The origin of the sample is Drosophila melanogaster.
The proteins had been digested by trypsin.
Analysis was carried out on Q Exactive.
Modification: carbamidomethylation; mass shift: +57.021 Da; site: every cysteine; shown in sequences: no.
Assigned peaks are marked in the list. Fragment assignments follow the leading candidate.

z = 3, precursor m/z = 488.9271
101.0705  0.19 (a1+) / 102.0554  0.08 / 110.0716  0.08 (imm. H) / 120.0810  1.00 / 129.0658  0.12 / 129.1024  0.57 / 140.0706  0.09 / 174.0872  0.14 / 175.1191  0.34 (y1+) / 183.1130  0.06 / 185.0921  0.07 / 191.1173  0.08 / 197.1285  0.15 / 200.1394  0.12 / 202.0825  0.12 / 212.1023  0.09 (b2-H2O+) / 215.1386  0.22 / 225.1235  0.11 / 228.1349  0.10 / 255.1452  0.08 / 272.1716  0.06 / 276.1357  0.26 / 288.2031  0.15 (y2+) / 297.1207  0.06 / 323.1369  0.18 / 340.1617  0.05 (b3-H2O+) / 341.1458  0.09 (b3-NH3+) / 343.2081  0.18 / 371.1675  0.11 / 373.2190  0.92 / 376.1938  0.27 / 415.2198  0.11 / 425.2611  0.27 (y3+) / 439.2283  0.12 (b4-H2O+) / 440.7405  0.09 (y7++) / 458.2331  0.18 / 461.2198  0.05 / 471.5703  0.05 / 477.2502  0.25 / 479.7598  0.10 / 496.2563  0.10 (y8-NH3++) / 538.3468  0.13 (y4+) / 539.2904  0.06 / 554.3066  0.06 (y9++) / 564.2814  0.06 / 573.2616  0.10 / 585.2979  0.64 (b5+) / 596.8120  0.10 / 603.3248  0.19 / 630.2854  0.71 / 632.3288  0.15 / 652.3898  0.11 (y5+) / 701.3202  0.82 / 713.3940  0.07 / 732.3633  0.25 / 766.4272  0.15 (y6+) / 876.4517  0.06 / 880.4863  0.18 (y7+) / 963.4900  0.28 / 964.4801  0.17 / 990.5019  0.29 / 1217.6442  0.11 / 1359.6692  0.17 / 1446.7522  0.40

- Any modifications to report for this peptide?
  No, nothing to report.

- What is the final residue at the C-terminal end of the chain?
  Arginine (R)

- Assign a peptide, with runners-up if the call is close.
  QTQVQNNNLHIR, probability 0.99

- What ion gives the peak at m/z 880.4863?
  The signal at m/z 880.4863 corresponds to y7+, namely the last 7 residues (NNNLHIR), charge 1+.